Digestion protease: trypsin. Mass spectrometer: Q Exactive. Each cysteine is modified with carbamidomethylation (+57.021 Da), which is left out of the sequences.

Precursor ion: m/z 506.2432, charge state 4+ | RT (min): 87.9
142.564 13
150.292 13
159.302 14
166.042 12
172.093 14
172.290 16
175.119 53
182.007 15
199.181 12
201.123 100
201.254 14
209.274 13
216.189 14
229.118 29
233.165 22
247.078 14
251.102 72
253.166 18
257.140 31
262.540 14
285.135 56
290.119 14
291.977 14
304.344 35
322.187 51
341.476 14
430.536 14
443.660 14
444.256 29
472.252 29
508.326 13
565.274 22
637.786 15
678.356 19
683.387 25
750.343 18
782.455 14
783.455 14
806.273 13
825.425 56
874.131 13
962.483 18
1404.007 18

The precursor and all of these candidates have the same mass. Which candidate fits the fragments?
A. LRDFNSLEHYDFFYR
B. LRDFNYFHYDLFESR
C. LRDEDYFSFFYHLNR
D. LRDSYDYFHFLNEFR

Answer: D
Matched b and y fragment ions: 2 for A, 1 for B, 1 for C and 8 for D.

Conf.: 99%
Peaks accounted for: 175.119: y1; 253.166: b2-NH3; 322.187: y2; 444.256: a4; 472.252: b4; 565.274: y4; 678.356: y5; 750.343: b6; 825.425: y6; 962.483: y7